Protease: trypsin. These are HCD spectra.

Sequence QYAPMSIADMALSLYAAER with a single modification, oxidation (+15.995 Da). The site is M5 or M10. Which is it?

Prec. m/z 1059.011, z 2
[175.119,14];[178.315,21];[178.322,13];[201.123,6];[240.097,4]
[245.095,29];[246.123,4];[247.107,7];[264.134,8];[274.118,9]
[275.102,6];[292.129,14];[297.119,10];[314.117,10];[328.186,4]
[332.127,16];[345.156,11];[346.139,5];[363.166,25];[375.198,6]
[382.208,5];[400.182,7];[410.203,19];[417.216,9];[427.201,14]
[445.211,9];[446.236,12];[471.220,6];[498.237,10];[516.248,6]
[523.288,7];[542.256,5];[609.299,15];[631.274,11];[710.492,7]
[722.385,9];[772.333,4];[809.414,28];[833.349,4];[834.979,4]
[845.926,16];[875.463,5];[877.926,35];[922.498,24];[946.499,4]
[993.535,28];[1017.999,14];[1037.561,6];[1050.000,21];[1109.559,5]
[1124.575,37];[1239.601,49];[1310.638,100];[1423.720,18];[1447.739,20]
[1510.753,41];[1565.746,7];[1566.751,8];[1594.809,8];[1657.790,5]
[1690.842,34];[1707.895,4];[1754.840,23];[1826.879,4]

Position of the modification: M5. Written out: QYAPM[+15.9949]SIADMALSLYAAER. The observation of y11 at 1239.601, y12 at 1310.638 and y14 at 1510.753 is consistent with M5 and inconsistent with M10.

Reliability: 99%
Annotation:
- 1310.638: y12
- 1239.601: y11
- 1510.753: y14
- 1124.575: y10
- 877.926: y16++
- 1690.842: y16-CH4SO
- 245.095: int PM[+15.9949]
- 993.535: y9
- 809.414: y7
- 363.166: b3
- 922.498: y8
- 1754.840: y16
- 1050.000: p-H2O++
- 1423.720: y13
- 845.926: y16-CH4SO++
- 332.127: int PM[+15.9949]S
- 609.299: y5
- 175.119: y1
- 292.129: b2
- 446.236: y4
- 631.274: int PM[+15.9949]SIAD
- 345.156: b3-H2O
- 314.117: int PM[+15.9949]S-H2O
- 445.211: int PM[+15.9949]SI
- 274.118: b2-H2O
- 722.385: y6
- 264.134: a2
- 375.198: y3
- 516.248: int PM[+15.9949]SIA
- 201.123: int SI
- 275.102: b2-NH3
- 1657.790: y15
- 346.139: b3-NH3